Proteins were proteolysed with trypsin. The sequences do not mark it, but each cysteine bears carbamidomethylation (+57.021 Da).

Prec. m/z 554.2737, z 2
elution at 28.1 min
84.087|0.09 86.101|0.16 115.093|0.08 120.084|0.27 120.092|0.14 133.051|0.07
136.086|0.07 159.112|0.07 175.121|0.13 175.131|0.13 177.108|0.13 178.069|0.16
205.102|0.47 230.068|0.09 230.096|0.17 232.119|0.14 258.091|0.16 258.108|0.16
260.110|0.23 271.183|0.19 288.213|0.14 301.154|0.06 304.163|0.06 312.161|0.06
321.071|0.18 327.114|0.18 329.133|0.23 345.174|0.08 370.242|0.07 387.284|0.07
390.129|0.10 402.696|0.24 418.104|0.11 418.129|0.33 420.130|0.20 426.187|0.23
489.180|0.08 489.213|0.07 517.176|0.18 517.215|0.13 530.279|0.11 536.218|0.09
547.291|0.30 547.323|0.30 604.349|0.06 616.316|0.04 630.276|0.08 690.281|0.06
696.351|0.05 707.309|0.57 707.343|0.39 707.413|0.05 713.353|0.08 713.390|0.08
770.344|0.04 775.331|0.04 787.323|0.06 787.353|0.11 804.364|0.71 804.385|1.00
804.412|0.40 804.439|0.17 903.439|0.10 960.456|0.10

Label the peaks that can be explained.
y1 +R (175.121), y2 +L (288.213), y3 +V (387.284), y4 +C (547.291), y5 +C (707.343), y6 +P (804.385), y6(2+) (402.696), y7 +V (903.439), y8 +G (960.456), b2 +FG (205.102), b3 +V (304.163), y2-NH3 (271.183), y3-NH3 (370.242), y4-NH3 (530.279), y5-NH3 (690.281), y6-NH3 (787.353), a1 (120.084), a2 (177.108), int. CCV (420.130), int. PCCVL (630.276)

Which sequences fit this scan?
FGVPCCVLR - confident

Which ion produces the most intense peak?
mz=804.385; ion=y6; description=the last 6 residues (PCCVLR), charge 1+

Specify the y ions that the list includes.
y1, y2, y3, y4, y5, y6, y7 and y8.

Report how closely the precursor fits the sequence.
m/z calculated: 554.2755. Resulting error: -3.3 ppm.

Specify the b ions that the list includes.
b2 and b3.